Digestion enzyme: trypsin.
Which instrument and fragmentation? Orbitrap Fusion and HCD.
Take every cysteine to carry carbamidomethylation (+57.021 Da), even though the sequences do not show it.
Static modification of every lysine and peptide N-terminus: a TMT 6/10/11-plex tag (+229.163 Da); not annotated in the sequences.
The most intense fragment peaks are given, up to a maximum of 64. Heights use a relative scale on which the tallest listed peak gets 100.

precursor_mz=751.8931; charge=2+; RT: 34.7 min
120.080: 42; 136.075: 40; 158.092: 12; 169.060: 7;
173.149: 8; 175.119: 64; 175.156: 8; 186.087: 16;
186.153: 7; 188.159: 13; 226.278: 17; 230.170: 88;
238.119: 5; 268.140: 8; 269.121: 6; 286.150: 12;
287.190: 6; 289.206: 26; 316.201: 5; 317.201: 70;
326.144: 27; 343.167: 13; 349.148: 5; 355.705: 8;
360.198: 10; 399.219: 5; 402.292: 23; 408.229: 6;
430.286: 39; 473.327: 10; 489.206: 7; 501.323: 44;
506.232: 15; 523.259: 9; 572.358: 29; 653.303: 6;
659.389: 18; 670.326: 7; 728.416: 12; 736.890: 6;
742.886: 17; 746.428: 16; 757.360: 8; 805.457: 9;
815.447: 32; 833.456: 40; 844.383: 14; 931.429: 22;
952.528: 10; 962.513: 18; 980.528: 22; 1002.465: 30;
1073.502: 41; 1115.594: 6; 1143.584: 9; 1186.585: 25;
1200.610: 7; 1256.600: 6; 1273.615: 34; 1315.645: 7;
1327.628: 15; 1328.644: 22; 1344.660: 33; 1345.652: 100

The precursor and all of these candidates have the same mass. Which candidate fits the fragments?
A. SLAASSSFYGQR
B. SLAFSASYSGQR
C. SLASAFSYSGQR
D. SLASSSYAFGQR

A
Matched ions (b and y): 21 for A, 11 for B, 13 for C and 11 for D.

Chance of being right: 99%
Identified fragments:
- tag ion, 230.170
- b(1), 317.201
- y(1), 175.119
- b(3), 501.323
- immonium F, 120.080
- y(10), 1073.502
- immonium Y, 136.075
- b(7), 833.456
- b(2), 430.286
- b(7)-H2O, 815.447
- y(9), 1002.465
- b(4), 572.358
- a(1), 289.206
- y(11), 1186.585
- a(2), 402.292
- y(8), 931.429
- b(11), 1328.644
- b(8), 980.528
- b(5), 659.389
- b(8)-H2O, 962.513
- prec-H2O++, 742.886
- GQ internal, 186.087
- b(6), 746.428
- y(4)-NH3, 506.232
- y(7), 844.383
- y(3)-NH3, 343.167
- b(6)-H2O, 728.416
- y(2)-NH3, 286.150
- y(1)-NH3, 158.092
- y(3), 360.198
- a(8), 952.528
- a(3), 473.327
- b(9), 1143.584
- y(4), 523.259
- a(7), 805.457
- y(6), 757.360
- b(10), 1200.610
- y(5), 670.326
- a(9), 1115.594
- y(5)-NH3, 653.303
- YGQ internal, 349.148